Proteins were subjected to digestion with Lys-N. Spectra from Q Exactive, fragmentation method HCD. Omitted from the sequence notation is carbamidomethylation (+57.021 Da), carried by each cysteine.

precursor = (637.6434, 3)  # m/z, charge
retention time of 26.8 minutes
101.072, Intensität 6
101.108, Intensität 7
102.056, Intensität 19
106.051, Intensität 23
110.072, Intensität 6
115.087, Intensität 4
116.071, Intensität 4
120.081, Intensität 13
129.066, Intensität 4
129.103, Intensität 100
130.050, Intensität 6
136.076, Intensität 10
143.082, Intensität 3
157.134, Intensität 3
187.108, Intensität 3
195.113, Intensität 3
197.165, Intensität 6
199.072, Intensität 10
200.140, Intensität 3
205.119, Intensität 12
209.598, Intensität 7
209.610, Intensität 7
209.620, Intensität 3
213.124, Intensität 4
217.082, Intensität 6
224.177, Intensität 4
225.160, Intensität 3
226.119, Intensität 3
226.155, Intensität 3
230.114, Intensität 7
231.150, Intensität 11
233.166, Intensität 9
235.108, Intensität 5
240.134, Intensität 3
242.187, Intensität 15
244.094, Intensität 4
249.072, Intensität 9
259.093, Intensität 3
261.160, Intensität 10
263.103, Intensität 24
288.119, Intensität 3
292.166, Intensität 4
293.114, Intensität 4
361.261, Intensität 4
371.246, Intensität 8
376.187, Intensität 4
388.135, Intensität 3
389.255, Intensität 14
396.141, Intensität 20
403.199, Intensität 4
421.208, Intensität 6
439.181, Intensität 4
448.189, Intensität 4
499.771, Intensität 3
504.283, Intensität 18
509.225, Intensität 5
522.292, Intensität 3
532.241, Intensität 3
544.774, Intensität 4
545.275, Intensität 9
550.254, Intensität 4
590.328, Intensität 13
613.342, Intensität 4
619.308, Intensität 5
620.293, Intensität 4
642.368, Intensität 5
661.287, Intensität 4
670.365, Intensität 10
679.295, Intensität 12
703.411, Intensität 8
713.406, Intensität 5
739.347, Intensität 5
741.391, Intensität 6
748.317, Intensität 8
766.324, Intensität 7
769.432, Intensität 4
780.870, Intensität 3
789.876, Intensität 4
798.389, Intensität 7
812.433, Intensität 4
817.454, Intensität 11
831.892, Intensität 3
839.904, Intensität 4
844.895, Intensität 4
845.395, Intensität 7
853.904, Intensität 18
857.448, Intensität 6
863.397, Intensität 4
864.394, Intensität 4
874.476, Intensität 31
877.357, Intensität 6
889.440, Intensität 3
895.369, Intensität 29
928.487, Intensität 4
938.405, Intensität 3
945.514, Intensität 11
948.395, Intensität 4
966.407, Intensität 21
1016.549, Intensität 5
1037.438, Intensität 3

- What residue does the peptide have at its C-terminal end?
  Serine [S].

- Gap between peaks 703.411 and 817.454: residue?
  Gap: 114.043 | Match: asparagine (N) | Residue mass: 114.043

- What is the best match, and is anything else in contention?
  {"KYEEESEAAGNLRTQVS": 0.99}

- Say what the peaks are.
  101.072,Imm-Q
101.108,a1
102.056,Imm-E
106.051,y1
136.076,Imm-Y
187.108,y2-H2O
205.119,y2
288.119,int. SEA
292.166,b2
388.135,int. EEE
403.199,b3-H2O
421.208,b3
439.181,b7-H2O++
448.189,b7++
499.771,y10-H2O++
532.241,b4-H2O
550.254,b4
590.328,y5
679.295,b5
703.411,y6
739.347,b13++
748.317,b6-H2O
766.324,b6
780.870,b14-H2O++
789.876,b14++
817.454,y7
844.895,b15-H2O++
845.395,b15-NH3++
853.904,b15++
857.448,y8-NH3
874.476,y8
877.357,b7-H2O
895.369,b7
928.487,y9-NH3
945.514,y9
948.395,b8-H2O
966.407,b8
1016.549,y10
1037.438,b9

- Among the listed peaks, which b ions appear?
  b2, b3, b4, b5, b6, b7, b8, b9, b13, b14 and b15.

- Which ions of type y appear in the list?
  y1, y2, y5, y6, y7, y8, y9 and y10.

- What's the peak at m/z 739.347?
  m/z 739.347, ion b13++, the first 13 residues (KYEEESEAAGNLR), charge 2+.

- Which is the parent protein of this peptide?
  Uncharacterized protein (BOX15_Mlig010720g2, A0A267EM05), residues 289 to 305 (not unique: other genes encoding it, 2).